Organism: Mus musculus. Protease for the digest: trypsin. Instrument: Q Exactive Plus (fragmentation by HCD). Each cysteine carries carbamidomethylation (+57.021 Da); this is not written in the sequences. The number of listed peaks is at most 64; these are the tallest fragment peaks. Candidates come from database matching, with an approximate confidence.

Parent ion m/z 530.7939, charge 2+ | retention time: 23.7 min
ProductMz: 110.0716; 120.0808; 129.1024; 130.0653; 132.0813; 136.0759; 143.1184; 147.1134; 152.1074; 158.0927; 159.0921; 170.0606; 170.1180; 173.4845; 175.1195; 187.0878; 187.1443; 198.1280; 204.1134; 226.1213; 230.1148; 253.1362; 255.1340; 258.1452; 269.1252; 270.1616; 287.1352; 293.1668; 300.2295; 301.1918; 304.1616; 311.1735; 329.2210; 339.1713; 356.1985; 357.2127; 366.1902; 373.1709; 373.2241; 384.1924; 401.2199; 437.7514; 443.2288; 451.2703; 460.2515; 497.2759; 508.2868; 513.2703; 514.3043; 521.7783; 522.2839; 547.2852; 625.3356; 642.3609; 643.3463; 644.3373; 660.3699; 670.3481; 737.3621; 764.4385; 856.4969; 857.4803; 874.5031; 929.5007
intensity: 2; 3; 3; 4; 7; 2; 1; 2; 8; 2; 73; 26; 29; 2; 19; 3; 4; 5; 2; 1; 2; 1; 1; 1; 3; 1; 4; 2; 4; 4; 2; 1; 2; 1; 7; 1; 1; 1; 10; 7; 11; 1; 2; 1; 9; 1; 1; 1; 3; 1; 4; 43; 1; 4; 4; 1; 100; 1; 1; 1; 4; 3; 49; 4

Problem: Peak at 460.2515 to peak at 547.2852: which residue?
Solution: A gap of 87.0337 fits serine (S), residue mass 87.0320.

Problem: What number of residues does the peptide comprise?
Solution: The peptide is 8 residues long.

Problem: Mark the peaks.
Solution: 158.0927: y1-NH3, 159.0921: W immonium, 175.1195: y1, 258.1452: int(LSG), 287.1352: y2-NH3, 304.1616: y2, 357.2127: int(LSGV), 373.1709: int(SGVE), 373.2241: a2, 384.1924: b2-NH3, 401.2199: b2, 437.7514: y7++, 443.2288: y4-NH3, 460.2515: y4, 497.2759: b3-NH3, 514.3043: b3, 522.2839: prec-NH3++, 547.2852: y5, 642.3609: y6-H2O, 643.3463: y6-NH3, 660.3699: y6, 856.4969: y7-H2O, 857.4803: y7-NH3, 874.5031: y7

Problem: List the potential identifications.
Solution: WK[+86.0368]LSGVER
Confidence: fairly high, 90%
Close rivals: none

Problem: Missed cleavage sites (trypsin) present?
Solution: Zero missed sites.